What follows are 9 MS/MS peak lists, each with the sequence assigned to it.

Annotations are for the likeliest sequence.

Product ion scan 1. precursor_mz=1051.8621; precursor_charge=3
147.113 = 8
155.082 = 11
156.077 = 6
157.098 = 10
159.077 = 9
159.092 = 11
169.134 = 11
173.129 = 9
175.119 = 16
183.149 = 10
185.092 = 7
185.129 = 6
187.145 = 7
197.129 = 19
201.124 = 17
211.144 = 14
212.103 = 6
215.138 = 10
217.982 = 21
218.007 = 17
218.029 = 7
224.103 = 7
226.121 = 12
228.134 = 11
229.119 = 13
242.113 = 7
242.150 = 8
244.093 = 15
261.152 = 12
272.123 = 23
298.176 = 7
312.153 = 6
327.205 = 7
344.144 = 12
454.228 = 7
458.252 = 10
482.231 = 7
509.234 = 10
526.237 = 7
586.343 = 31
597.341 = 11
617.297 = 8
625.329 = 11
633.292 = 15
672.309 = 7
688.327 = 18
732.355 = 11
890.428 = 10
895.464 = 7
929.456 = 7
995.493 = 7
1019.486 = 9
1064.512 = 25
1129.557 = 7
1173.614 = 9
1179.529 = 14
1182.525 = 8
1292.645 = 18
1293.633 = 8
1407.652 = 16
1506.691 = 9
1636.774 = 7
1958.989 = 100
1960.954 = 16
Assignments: 157.098 b2+; 159.092 imm. W; 175.119 y1+; 224.103 int PGS-H2O; 242.113 int PGS; 272.123 b3+; 344.144 int DLD; 458.252 y3+; 482.231 b5-H2O+; 586.343 y4+; 1064.512 y8+; 1179.529 y9+; 1292.645 b14+; 1407.652 y11+; 1958.989 y16+
Peptide call: GVDLDAPGSINGVPLLEVDLDSFEDKPWR
Confidence: 0.90
Other contenders: n/a
Modifications: none | Matched intensity: 38% | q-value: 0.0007 | Source protein: Pre-mRNA 3'-end-processing factor FIP1 (FIP1L1, Q6UN15) | Protein positions: 138-166 | Protein's organism: Homo sapiens

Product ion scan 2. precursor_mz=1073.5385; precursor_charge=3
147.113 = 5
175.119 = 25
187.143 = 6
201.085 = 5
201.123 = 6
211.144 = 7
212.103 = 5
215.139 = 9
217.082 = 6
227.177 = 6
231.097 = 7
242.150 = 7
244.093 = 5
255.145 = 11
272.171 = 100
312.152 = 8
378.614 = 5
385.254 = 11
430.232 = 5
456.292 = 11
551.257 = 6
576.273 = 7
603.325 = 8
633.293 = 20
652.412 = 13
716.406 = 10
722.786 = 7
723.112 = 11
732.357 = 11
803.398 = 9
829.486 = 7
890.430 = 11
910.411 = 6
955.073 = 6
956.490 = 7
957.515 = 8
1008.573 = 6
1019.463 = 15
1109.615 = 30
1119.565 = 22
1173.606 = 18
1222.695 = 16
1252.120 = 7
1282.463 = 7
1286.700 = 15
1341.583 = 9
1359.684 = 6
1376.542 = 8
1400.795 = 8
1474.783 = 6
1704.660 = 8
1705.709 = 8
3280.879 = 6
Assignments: 175.119 y1+; 242.150 int AIG; 255.145 y2-NH3+; 272.171 y2+; 385.254 y3+; 456.292 y4+; 603.325 y5+; 652.412 y6-CH4SO+; 716.406 y6+; 829.486 y7+; 1008.573 y9-CH4SO+; 1173.606 y10+; 1286.700 y11+
Peptide call: LCEVTEAIGDCENLSELILTENLLM(+15.99)ALPR
Confidence: 0.90
Other contenders: n/a
Modifications: oxidation on M25 | Matched intensity: 41% | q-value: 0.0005 | Source protein: Protein scribble homolog (SCRIB, Q14160) | Protein positions: 278-306 | Protein's organism: Homo sapiens

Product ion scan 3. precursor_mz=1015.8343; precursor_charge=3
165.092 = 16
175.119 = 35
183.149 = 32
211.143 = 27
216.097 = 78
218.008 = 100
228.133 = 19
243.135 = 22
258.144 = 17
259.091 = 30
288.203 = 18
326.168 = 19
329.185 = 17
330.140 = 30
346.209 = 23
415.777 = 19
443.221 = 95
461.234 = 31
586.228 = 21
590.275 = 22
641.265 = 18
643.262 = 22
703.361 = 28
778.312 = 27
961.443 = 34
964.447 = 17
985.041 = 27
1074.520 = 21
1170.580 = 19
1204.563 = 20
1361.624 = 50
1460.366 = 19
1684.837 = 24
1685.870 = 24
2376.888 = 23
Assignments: 165.092 y3-NH3++; 183.149 int LP-CO; 211.143 int LP; 216.097 b2+; 228.133 int NI; 243.135 int EI; 258.144 y2-NH3+; 259.091 int EE; 329.185 y3-NH3+; 330.140 b3+; 346.209 y3+; 443.221 b4+; 461.234 y4+; 590.275 y5+; 703.361 y6+; 961.443 y8+; 1074.520 y9+; 1361.624 b12+; 1684.837 b15+
Peptide call: NTNILPTEEEGYPLLSAEIEEIEDAQK
Confidence: 0.90
Other contenders: n/a
Modifications: none | Matched intensity: 59% | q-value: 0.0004 | Source protein: Multiple PDZ domain protein (MPDZ, O75970) | Protein positions: 506-532 | Protein's organism: Homo sapiens

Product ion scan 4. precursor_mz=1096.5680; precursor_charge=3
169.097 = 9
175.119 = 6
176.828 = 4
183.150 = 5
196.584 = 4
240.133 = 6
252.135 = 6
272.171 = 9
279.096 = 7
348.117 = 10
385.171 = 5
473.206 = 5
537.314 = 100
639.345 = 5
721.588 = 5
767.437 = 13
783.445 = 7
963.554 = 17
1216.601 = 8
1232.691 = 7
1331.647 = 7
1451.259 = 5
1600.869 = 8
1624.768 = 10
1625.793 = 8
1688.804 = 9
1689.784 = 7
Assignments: 169.097 int PA; 175.119 y1+; 240.133 int PAA; 272.171 y2+; 473.206 int PLM(+15.99)D; 537.314 y5+; 767.437 b9+; 783.445 y7+; 963.554 b11+; 1216.601 y11+; 1232.691 b14+; 1331.647 y12+; 1688.804 y15+
Peptide call: KPAAGLSAAPVPTAPAAGAPLM(+15.99)DFGNDFVPPAPR
Confidence: 0.90
Other contenders: n/a
Modifications: oxidation on M22 | Matched intensity: 69% | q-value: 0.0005 | Source protein: Reticulon-4 (RTN4, Q9NQC3) | Protein positions: 58-91 | Protein's organism: Homo sapiens

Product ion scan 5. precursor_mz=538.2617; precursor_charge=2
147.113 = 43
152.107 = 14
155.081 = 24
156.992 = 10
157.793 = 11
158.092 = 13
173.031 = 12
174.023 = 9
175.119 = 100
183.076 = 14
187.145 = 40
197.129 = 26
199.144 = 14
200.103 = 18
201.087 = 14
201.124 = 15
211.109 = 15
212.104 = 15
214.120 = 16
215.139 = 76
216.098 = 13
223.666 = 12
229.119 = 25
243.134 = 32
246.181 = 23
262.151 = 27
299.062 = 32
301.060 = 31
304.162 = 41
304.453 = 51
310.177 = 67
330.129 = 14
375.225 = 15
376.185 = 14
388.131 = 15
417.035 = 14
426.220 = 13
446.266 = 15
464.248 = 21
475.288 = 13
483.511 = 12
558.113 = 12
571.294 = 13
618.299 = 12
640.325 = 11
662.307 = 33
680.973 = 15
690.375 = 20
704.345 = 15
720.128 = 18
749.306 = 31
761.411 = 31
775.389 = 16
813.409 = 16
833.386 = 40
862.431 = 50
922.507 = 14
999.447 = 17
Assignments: 147.113 y1+; 215.139 a2+; 243.134 b2+; 246.181 y2+; 375.225 y3+; 446.266 y4+; 704.345 y6+; 833.386 y7+
Peptide call: LEEEEAEVK
Confidence: 0.99
Other contenders: n/a
Modifications: none | Matched intensity: 19% | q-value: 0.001 | Source protein: Bromodomain-containing protein 8 (BRD8, Q9H0E9) | Protein positions: 151-159 | Protein's organism: Homo sapiens

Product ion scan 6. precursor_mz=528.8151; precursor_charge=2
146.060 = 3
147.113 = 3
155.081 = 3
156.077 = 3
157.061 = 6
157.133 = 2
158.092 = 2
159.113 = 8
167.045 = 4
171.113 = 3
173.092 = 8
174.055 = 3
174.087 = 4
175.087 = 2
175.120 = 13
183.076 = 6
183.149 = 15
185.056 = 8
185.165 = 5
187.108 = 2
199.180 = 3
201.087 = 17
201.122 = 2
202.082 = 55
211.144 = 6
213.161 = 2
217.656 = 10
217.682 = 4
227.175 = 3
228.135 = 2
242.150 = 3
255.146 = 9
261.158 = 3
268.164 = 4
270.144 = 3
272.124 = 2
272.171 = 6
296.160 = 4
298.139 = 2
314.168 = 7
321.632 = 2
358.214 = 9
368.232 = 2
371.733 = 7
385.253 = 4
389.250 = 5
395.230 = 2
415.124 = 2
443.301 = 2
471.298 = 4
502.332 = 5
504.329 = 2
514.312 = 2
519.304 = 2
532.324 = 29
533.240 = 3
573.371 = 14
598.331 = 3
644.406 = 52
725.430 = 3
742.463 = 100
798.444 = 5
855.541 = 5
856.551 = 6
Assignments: 158.092 y1-NH3+; 174.087 a2+; 175.120 y1+; 183.149 int LP-CO; 185.056 b2-NH3+; 202.082 b2+; 211.144 int LP; 228.135 int NL; 255.146 y2-NH3+; 261.158 int IF; 272.171 y2+; 298.139 b3-NH3+; 358.214 int PIF; 368.232 y3-NH3+; 371.733 y6++; 385.253 y3+; 471.298 int LPIF; 514.312 y4-H2O+; 532.324 y4+; 725.430 y6-NH3+; 742.463 y6+; 855.541 y7+
Peptide call: SNLPIFLPR
Confidence: 0.99
Other contenders: n/a
Modifications: none | Matched intensity: 56% | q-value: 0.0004 | Source protein: Melanophilin (MLPH, Q9BV36) | Protein positions: 510-518 | Protein's organism: Homo sapiens

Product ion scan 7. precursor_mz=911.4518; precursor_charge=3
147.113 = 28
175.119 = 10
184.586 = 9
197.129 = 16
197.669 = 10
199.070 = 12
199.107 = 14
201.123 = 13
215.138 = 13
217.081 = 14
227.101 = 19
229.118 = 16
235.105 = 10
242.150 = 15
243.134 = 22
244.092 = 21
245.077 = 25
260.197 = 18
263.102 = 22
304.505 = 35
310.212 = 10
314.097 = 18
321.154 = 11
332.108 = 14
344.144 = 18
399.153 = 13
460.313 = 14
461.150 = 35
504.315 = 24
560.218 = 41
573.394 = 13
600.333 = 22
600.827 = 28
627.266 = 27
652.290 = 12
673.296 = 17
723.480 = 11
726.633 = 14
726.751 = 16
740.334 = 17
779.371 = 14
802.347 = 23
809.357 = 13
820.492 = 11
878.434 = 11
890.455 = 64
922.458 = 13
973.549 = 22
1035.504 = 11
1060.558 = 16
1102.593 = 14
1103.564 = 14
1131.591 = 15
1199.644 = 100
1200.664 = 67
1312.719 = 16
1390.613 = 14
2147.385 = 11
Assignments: 147.113 y1+; 199.070 b2-H2O+; 217.081 b2+; 260.197 y2+; 314.097 b3-H2O+; 332.108 b3+; 344.144 int DEV; 399.153 int PEGD; 460.313 y4+; 461.150 b4+; 560.218 b5+; 573.394 y5+; 600.333 y11++; 673.296 b6+; 802.347 b7+; 973.549 y9+; 1102.593 y10+; 1199.644 y11+; 1312.719 y12+
Peptide call: DTDEVIELDFDQLPEGDEVISILK
Confidence: 0.99
Other contenders: n/a
Modifications: none | Matched intensity: 39% | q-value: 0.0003 | Source protein: RNA polymerase-associated protein CTR9 homolog (CTR9, Q6PD62) | Protein positions: 12-35 | Protein's organism: Homo sapiens

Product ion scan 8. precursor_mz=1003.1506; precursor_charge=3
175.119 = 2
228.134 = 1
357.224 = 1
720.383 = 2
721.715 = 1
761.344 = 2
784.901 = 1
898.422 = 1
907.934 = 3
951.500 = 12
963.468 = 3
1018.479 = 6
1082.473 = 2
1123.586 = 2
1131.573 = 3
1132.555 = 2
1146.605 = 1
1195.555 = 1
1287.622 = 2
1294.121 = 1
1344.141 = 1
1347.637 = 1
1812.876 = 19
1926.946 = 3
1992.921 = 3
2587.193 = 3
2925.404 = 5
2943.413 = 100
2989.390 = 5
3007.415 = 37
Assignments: 175.119 y1+; 357.224 b3+; 720.383 b12++; 784.901 b13++; 898.422 b15-NH3++; 951.500 b8+; 963.468 b16++; 1018.479 y8-CH4SO+; 1082.473 y8+; 1146.605 b10-NH3+; 1195.555 y9+; 1812.876 b15+; 3007.415 prec+
Peptide call: LSRPERPDLVFEEEDLPYEEEIM(+15.99)R
Confidence: 0.90
Other contenders: n/a
Modifications: oxidation on M23 | Matched intensity: 39% | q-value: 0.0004 | Source protein: Pre-mRNA-splicing factor SYF1 (XAB2, Q9HCS7) | Protein positions: 7-30 | Protein's organism: Homo sapiens

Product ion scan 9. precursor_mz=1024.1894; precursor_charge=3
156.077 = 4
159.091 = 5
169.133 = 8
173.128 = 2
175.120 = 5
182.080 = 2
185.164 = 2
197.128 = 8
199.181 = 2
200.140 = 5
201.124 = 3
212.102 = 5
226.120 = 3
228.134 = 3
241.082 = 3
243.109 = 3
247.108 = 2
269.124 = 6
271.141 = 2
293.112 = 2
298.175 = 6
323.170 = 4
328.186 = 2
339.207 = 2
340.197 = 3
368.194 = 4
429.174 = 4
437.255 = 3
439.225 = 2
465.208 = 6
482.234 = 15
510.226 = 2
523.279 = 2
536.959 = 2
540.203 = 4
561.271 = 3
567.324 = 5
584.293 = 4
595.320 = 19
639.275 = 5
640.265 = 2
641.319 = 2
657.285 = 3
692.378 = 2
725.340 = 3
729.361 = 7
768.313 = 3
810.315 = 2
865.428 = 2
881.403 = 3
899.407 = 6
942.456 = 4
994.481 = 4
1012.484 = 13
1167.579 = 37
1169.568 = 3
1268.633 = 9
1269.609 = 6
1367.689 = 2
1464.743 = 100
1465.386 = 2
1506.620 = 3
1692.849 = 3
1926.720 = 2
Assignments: 169.133 int PV-CO; 173.128 int VT-CO; 175.120 y1+; 197.128 int PV; 200.140 int QV-CO; 201.124 int VT; 212.102 int PN; 226.120 int PQ; 228.134 int QV; 241.082 b2-H2O+; 243.109 int QN; 269.124 int PNG; 271.141 int NGV; 293.112 int YE; 298.175 int PVT; 368.194 int PNGV; 437.255 y3+; 482.234 int PNGVN; 540.203 b6-H2O+; 584.293 y9++; 595.320 int PNGVNI; 639.275 b7-H2O+; 640.265 b7-NH3+; 657.285 b7+; 729.361 y5+; 768.313 b8-H2O+; 881.403 b9-H2O+; 899.407 b9+; 942.456 y7+; 994.481 b10-H2O+; 1012.484 b10+; 1167.579 y9+; 1268.633 y10+; 1367.689 y11+; 1464.743 y12+
Peptide call: EEGGGQVELIPNGVNIPVTPQNVYEYVR
Confidence: 0.90
Other contenders: n/a
Modifications: none | Matched intensity: 78% | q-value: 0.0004 | Source protein: E3 ubiquitin-protein ligase UBR5 (UBR5, O95071) | Protein positions: 2609-2636 | Protein's organism: Homo sapiens

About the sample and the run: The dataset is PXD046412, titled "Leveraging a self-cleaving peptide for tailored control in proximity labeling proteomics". Sampled organism(s): Homo sapiens. The protein sample was treated with trypsin for digestion. The data come from Q Exactive HF. Fragments with a clear isotope pattern were recalculated as singly charged ions.